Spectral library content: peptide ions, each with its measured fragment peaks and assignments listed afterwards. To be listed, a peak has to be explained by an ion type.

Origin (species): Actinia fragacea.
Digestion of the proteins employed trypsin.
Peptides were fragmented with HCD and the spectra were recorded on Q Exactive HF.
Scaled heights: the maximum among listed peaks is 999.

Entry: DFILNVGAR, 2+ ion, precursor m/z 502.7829
120.081|999 [imm(F)]
175.119|208 [y1]
235.108|367 [a2]
263.103|215 [b2]
516.289|170 [y5]
629.373|312 [y6]
742.458|154 [y7]
Certainty: 95%

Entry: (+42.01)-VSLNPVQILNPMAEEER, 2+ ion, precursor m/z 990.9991
169.132|109 [internal PV-CO]
175.118|80 [y1]
197.127|100 [internal PV]
201.122|143 [a2]
228.133|103 [internal LN]
229.117|242 [b2]
304.159|90 [y2]
314.205|87 [a3]
315.164|395 [internal SLN]
324.190|289 [b3-H2O]
325.185|529 [internal LNP]
342.200|234 [b3]
433.201|89 [y3]
438.268|198 [internal PVQI]
439.226|81 [internal NPVQ]
456.243|231 [b4]
551.351|89 [internal PVQIL]
553.295|104 [b5]
635.335|86 [b6-NH3]
652.363|99 [b6]
665.393|115 [internal PVQILN]
763.385|145 [y13^2]
861.372|883 [y7]
893.502|121 [b8]
975.414|733 [y8]
1088.498|853 [y9]
1201.581|548 [y10]
1312.616|102 [y11-NH3]
1329.641|572 [y11]
1428.707|139 [y12]
1525.758|999 [y13]
1639.798|183 [y14]
Certainty: 99%

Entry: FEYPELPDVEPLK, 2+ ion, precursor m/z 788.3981
120.080|304 [imm(F)]
136.075|666 [imm(Y)]
183.148|705 [internal LP-CO]
199.106|92 [internal PE-CO]
211.143|207 [internal LP]
227.101|359 [internal PE]
249.122|556 [a2]
261.122|83 [internal YP]
277.117|999 [b2]
326.169|325 [internal LPD]
340.185|296 [internal PEL]
357.247|353 [y3]
390.164|114 [internal EYP]
441.195|166 [internal PDVE]
468.279|76 [y4-H2O]
568.810|345 [y10^2]
585.357|154 [y5]
650.342|134 [y11^2]
651.331|67 [internal PELPDV]
797.435|816 [y7]
910.519|246 [y8]
1039.561|159 [y9]
1136.613|913 [y10]
1299.673|130 [y11]
Certainty: 99%